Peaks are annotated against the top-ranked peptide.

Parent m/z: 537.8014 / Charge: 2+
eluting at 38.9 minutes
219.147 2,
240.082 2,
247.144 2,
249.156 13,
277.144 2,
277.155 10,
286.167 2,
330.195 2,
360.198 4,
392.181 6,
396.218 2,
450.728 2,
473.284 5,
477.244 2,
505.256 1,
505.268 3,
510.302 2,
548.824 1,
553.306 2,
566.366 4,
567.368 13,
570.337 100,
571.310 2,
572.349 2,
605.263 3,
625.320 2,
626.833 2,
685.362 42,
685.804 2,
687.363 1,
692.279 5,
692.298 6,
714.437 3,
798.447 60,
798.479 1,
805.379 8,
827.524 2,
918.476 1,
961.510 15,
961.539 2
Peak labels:
* 360.198 = y3
* 473.284 = y4
* 570.337 = y5
* 685.362 = y6
* 798.447 = y7
* 961.510 = y8
* 277.155 = b2
* 505.268 = b4
* 553.306 = y5-17
* 249.156 = a2
* 392.181 = internal YID
ID: IYIDPIANR
Estimated confidence: 0.99
Elemental formula: C49H79N13O14; Monoisotopic mass: 1073.5869 Da; Precursor mass error: +1.2 ppm; Explained intensity: 77%; Bond coverage: 6 of 8; Measured neutral mass: 1073.588 Da; Order not fixed by the main ion series: A7-R9

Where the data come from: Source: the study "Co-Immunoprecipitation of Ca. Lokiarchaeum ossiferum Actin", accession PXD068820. The sample derives from Candidatus Lokiarchaeum ossiferum. Recorded for this sample: material: formaldehyde-crosslinked cell lysate; treatment: IgG beads (control); extract: immunoprecipitation, on-bead digest. The protease here was trypsin. Acquisition instrument: timsTOF HT.